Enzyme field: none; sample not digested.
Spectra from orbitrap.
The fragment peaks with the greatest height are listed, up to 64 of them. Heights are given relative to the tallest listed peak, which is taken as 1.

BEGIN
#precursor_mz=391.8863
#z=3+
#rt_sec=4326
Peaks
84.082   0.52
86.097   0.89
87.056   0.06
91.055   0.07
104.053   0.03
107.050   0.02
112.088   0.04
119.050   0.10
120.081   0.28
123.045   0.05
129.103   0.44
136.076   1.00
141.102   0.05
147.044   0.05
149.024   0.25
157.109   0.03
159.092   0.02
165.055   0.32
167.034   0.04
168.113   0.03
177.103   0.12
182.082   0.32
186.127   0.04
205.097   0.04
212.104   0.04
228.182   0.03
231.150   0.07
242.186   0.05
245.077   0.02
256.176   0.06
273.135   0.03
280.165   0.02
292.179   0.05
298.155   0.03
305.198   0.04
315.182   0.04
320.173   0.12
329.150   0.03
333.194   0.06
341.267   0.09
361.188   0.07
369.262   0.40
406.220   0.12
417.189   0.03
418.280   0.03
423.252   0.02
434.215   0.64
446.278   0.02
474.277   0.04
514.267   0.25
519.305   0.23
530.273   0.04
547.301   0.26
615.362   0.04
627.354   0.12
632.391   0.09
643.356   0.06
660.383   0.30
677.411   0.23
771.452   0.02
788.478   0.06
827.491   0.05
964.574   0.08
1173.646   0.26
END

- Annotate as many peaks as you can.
  182.082 y1+ +Y, 329.150 y2+ +F, 514.267 y4+ +KG, 627.354 y5+ +L, 320.173 b2+ +RY, 434.215 b3+ +N, 547.301 b4+ +L, 660.383 b5+ +L, 788.478 b6+ +K, 423.252 b7++ +G, 417.189 b3-NH3+, 530.273 b4-NH3+, 643.356 b5-NH3+, 771.452 b6-NH3+, 827.491 b7-H2O+, 292.179 a2+, 406.220 a3+, 519.305 a4+, 632.391 a5+, 1173.646 precursor+, 177.103 int(GF-CO), 205.097 int(GF), 242.186 int(LK), 333.194 int(KGF), 446.278 int(LKGF), 84.082 immonium K-NH3, 86.097 immonium L/I, 87.056 immonium N, 112.088 immonium R-NH3, 120.081 immonium F, 136.076 immonium Y

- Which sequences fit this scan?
  RYNLLKGFY
Confidence in the match: 0.99
Could also be: none

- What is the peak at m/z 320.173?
  The m/z 320.173 peak is b2+, meaning the first 2 residues (RY), charge 1+.

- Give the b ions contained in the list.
  b2, b3, b4, b5, b6 and b7.

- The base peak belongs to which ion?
  Identity of m/z 136.076: immonium Y - the immonium ion of tyrosine.